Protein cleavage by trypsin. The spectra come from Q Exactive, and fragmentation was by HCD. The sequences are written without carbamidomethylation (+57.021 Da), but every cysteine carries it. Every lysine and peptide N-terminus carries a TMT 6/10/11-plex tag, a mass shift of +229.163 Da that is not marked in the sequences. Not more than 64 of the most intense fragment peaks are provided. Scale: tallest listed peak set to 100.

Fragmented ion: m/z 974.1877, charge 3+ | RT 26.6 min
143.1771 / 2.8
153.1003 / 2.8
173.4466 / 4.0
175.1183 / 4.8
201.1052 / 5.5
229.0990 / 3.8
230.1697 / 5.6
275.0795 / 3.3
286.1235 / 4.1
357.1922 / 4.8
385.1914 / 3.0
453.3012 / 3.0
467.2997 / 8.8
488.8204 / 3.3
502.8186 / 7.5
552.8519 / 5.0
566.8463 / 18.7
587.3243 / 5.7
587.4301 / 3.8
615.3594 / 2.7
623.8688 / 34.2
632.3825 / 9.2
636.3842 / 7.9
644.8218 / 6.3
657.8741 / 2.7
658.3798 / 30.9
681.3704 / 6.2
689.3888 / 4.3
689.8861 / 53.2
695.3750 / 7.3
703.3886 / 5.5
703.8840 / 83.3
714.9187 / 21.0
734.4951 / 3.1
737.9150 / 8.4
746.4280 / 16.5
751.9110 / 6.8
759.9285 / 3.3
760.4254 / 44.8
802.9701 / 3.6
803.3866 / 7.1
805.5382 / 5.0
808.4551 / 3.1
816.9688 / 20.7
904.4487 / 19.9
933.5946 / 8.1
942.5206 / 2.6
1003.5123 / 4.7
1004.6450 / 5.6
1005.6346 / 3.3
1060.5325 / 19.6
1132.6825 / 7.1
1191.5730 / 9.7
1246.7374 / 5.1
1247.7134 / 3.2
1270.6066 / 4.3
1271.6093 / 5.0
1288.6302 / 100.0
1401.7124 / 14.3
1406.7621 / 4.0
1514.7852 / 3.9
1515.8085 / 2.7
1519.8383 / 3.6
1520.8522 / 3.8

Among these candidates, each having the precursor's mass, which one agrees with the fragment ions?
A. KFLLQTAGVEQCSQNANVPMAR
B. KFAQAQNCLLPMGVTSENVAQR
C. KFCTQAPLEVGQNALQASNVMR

Answer: B
Matched b and y ion counts: 3 for A, 27 for B and 6 for C.

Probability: 99%
Identified fragments:
1288.6302: y12
703.8840: b8(2+)
760.4254: b9(2+)
623.8688: b7(2+)
816.9688: b10(2+)
904.4487: y8
1060.5325: y10
566.8463: b6(2+)
1401.7124: y13
1191.5730: y11
467.2997: b4(2+)
933.5946: b4
502.8186: b5(2+)
695.3750: b8-NH3(2+)
1132.6825: b6
803.3866: y7
751.9110: b9-NH3(2+)
644.8218: y12(2+)
587.3243: y5
1004.6450: b5
230.1697: tag ion
201.1052: PM-CO internal
1246.7374: b7
805.5382: b3
1271.6093: y12-NH3
357.1922: y3-NH3
175.1183: y1
1003.5123: y9
1270.6066: y12-H2O
286.1235: PMG internal
1406.7621: b8
1514.7852: y14
229.0990: PM internal
1520.8522: b9 isotope
587.4301: b1
1519.8383: b9
275.0795: NC internal
734.4951: b2
808.4551: b10-NH3(2+)
385.1914: PMGV internal
615.3594: b7-NH3(2+)